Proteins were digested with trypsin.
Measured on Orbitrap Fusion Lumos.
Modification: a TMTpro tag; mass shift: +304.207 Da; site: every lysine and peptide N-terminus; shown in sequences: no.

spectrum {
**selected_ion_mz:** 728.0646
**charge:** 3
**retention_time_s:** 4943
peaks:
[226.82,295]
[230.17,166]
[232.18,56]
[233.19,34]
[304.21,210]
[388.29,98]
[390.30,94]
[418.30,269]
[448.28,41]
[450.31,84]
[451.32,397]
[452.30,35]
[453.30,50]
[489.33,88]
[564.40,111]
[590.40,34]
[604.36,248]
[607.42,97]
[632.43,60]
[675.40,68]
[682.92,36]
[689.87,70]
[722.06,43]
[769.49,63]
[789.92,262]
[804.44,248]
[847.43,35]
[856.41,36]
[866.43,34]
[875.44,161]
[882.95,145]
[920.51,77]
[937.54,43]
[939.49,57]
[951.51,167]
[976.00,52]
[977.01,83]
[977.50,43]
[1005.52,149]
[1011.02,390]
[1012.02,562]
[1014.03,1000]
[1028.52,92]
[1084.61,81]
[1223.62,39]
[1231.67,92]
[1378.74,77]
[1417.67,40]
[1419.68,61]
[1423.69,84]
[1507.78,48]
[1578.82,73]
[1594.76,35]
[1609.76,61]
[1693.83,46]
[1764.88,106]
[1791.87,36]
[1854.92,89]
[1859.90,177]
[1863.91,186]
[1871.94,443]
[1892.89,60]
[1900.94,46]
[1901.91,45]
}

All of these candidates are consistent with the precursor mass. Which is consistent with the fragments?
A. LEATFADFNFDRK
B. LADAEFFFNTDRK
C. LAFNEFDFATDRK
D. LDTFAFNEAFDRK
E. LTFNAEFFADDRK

Answer: B
The b and y ion matches total 8 for A, 22 for B, 10 for C, 7 for D and 7 for E.

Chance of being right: 99%
Peaks accounted for: 304.21 y2^2; 390.30 a1; 418.30 b1; 451.32 y1; 489.33 b2; 590.40 y2-NH3; 604.36 b3; 607.42 y2; 675.40 b4; 689.87 y8^2; 722.06 precursor-H2O^3; 789.92 y10^2; 804.44 b5; 847.43 y11^2; 866.43 b12^2; 882.95 y12^2; 920.51 y5-NH3; 937.54 y5; 951.51 b6; 1084.61 y6; 1231.67 y7; 1378.74 y8; 1507.78 y9; 1578.82 y10; 1693.83 y11; 1764.88 y12